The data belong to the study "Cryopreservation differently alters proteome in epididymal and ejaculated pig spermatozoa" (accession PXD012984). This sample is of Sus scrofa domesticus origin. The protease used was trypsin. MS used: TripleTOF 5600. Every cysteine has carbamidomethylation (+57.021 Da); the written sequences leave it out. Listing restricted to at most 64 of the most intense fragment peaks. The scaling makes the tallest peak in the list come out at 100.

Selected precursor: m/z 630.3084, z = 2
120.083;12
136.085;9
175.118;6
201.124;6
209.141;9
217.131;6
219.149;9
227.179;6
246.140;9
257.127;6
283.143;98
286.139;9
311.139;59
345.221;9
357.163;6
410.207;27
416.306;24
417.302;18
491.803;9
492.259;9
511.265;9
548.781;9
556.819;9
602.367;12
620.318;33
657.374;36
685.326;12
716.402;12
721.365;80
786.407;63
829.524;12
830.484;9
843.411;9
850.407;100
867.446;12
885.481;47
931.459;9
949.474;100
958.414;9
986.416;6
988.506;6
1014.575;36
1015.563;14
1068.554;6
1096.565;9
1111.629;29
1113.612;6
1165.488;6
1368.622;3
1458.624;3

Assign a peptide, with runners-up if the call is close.
1. YFVETGAM[+15.9949]AVR - 0.99

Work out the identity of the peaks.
{"120.083": "imm F", "175.118": "y1", "283.143": "a2", "311.139": "b2", "345.221": "y3", "410.207": "b3", "492.259": "y4", "548.781": "y10^2", "620.318": "y6", "721.365": "y7", "786.407": "y8-CH4SO", "850.407": "y8", "885.481": "y9-CH4SO", "931.459": "y9-H2O", "949.474": "y9", "986.416": "b9"}

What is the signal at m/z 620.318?
The peak at m/z 620.318 is the ion y6, which here means the last 6 residues (GAMAVR), charge 1+.